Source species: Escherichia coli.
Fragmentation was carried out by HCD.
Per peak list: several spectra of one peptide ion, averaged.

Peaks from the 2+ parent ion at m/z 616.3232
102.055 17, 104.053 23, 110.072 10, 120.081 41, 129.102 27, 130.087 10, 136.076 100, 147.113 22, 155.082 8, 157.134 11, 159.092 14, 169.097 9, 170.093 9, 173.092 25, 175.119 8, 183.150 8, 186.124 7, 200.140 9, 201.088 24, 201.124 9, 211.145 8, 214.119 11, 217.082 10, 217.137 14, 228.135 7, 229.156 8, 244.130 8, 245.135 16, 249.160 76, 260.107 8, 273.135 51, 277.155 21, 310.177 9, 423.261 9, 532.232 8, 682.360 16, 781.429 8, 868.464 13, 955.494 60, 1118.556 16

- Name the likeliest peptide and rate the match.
  IYSSVMQLYK
Conf.: very strong, 99%
Other possibilities: none

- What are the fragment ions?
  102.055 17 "?", 104.053 23 "Imm-M", 110.072 10 "?", 120.081 41 "?", 129.102 27 "y1-H2O", 130.087 10 "y1-NH3", 136.076 100 "Imm-Y", 147.113 22 "y1", 155.082 8 "?", 157.134 11 "?", 159.092 14 "?", 169.097 9 "?", 170.093 9 "?", 173.092 25 "?", 175.119 8 "?", 183.150 8 "?", 186.124 7 "?", 200.140 9 "?", 201.088 24 "?", 201.124 9 "?", 211.145 8 "?", 214.119 11 "?", 217.082 10 "?", 217.137 14 "?", 228.135 7 "?", 229.156 8 "?", 244.130 8 "?", 245.135 16 "?", 249.160 76 "a2", 260.107 8 "int. MQ", 273.135 51 "?", 277.155 21 "b2", 310.177 9 "y2", 423.261 9 "y3", 532.232 8 "?", 682.360 16 "y5", 781.429 8 "y6", 868.464 13 "y7", 955.494 60 "y8", 1118.556 16 "y9"

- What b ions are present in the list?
  b2.

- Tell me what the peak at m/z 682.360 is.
  You are looking at y5 at m/z 682.360, which corresponds to the last 5 residues (MQLYK), charge 1+.

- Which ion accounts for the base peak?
  That peak, m/z 136.076, is Imm-Y: the immonium ion of tyrosine.

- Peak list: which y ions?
  y1, y2, y3, y5, y6, y7, y8 and y9.